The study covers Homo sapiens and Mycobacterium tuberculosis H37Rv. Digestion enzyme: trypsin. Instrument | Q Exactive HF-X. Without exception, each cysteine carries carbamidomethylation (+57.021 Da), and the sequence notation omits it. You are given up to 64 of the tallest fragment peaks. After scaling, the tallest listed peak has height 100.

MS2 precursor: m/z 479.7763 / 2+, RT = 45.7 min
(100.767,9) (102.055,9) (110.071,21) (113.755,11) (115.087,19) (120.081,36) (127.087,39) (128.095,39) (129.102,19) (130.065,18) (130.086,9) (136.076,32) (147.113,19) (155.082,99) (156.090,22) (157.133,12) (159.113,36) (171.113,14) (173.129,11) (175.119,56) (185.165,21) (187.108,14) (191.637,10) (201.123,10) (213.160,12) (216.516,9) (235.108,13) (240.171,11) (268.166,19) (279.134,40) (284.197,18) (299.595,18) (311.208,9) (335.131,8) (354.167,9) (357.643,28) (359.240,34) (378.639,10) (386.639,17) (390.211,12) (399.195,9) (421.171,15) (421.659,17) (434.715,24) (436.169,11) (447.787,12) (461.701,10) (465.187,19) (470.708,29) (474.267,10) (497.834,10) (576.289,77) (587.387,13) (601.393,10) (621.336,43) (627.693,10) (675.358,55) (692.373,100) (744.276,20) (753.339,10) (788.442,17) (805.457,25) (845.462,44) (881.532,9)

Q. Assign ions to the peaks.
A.
ion	m/z
y1	175.119
y3	390.211
y4	576.289
y5	675.358
y6	788.442
y7	845.462
b2	171.113
b3	284.197

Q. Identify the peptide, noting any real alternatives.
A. LGLVWNTR
How sure: 0.99
Looks chimeric with: GPIAFDALR (2+, m/z 480.27): b2 155.082, b3 268.166, y3 359.240, y4 474.267, y5 621.336, y6 692.373, y7 805.457